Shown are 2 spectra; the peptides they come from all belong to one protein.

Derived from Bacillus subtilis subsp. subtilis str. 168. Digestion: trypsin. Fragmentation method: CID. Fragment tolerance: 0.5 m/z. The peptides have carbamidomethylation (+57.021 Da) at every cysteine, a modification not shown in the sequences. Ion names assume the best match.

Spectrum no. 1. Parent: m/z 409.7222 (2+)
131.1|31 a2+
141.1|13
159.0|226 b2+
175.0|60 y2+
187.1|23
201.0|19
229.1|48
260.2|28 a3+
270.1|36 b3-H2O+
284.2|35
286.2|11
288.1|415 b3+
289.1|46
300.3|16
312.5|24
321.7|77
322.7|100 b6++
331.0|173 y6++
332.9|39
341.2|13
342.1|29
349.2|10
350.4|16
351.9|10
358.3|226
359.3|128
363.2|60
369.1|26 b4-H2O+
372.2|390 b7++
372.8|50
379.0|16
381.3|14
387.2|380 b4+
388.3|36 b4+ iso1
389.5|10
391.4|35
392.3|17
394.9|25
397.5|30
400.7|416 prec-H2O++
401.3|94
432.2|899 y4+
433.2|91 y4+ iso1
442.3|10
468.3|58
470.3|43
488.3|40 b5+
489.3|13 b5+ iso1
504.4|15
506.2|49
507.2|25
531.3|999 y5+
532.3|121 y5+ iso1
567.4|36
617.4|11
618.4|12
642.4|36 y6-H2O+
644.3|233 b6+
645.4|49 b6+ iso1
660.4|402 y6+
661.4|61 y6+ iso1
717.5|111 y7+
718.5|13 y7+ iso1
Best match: TGEVTRVG
Probability: 0.99
Lower-ranked matches: none found

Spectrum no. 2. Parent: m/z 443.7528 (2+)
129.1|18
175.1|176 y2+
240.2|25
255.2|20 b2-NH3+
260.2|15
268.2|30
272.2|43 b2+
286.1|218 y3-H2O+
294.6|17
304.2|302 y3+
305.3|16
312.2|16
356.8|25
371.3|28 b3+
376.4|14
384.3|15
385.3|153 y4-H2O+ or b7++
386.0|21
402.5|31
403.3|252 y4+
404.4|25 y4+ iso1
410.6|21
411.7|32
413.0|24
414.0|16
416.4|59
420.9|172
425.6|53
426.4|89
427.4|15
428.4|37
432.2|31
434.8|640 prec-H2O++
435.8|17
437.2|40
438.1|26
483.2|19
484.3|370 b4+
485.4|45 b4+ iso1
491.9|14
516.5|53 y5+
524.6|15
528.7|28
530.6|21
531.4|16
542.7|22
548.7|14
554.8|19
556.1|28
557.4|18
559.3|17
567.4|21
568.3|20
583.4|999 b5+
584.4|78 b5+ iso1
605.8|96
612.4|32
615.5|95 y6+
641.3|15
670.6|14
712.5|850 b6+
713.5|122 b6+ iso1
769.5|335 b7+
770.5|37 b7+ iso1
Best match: DRVLVEGV
Probability: 0.99
Lower-ranked matches: none found

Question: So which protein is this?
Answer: Large ribosomal subunit protein uL24 (rplX, P0CI78).

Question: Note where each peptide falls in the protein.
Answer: DRVLVEGV (31-38), TGEVTRVG (75-82).

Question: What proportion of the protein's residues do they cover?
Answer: 16% of the protein: 16 of 103 residues.